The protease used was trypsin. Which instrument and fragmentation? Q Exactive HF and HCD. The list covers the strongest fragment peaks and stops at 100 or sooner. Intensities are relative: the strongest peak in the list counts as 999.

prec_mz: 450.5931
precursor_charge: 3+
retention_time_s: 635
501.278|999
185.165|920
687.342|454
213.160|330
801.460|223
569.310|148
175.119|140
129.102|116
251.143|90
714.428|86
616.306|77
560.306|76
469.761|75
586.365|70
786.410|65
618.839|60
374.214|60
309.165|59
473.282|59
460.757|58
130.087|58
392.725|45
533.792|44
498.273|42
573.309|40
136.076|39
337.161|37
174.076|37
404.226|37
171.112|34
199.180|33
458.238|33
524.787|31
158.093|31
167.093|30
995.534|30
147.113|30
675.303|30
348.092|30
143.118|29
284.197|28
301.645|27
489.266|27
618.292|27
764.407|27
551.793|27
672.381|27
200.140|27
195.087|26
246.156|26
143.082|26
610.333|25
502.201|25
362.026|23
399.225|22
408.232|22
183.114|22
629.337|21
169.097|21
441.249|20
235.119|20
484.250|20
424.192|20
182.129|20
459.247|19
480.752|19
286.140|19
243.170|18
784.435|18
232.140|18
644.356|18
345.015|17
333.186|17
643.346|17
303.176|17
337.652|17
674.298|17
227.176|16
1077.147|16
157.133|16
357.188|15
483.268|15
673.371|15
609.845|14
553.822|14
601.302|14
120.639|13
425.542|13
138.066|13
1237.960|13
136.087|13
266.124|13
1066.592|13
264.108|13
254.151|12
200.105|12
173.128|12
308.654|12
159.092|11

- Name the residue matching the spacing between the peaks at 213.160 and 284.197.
  Spacing 71.037 -> alanine (A), residue mass 71.037.

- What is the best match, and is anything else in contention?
  IVAAGHSQLVAQR (99%)

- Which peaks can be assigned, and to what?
  143.082	AA internal
143.118	VA-CO internal
158.093	y1-NH3
167.093	GH-CO internal
171.112	VA internal
175.119	y1
185.165	a2
195.087	GH internal
200.105	AQ internal
213.160	b2
266.124	AGH internal
284.197	b3
303.176	y2
337.161	AAGH internal
357.188	y3-NH3
374.214	y3
392.725	y7-NH3²⁺
460.757	y8-H2O²⁺
469.761	y8²⁺
473.282	y4
489.266	y9-H2O²⁺
498.273	y9²⁺
524.787	y10-H2O²⁺
533.792	y10²⁺
560.306	y11-H2O²⁺
569.310	y11²⁺
586.365	y5
609.845	y12-H2O²⁺
610.333	y12-NH3²⁺
618.839	y12²⁺
714.428	y6
764.407	b8
784.435	y7-NH3
801.460	y7
995.534	y9

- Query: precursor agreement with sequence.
  Calc. m/z 450.5931, error 0.0 ppm.

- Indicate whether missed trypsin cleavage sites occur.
  None.

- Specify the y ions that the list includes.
  y1, y2, y3, y4, y5, y6, y7, y8, y9, y10, y11 and y12.